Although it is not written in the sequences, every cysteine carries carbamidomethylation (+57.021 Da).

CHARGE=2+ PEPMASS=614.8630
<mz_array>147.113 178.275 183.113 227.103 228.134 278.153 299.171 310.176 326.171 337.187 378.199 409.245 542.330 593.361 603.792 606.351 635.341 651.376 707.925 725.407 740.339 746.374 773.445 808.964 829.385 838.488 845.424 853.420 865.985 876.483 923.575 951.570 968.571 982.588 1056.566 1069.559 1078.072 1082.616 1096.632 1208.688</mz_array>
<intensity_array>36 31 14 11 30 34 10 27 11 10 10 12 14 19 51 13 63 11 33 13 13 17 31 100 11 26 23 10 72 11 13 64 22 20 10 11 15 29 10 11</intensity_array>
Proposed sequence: [+43.0058]-LQVARNLIMK - 0.35
Peaks accounted for:
  147.113 y(1)
  278.153 y(2)
  299.171 int. QVA
  606.351 parent-NH3²⁺
  725.407 b(6)
  838.488 b(7)
  923.575 a(8)
  951.570 b(8)
  1082.616 b(9)

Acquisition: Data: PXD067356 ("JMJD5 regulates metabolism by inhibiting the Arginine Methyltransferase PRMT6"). The study covers Homo sapiens and Mus musculus. Digestion was done with trypsin. Spectra were recorded on Orbitrap Fusion Lumos using HCD fragmentation.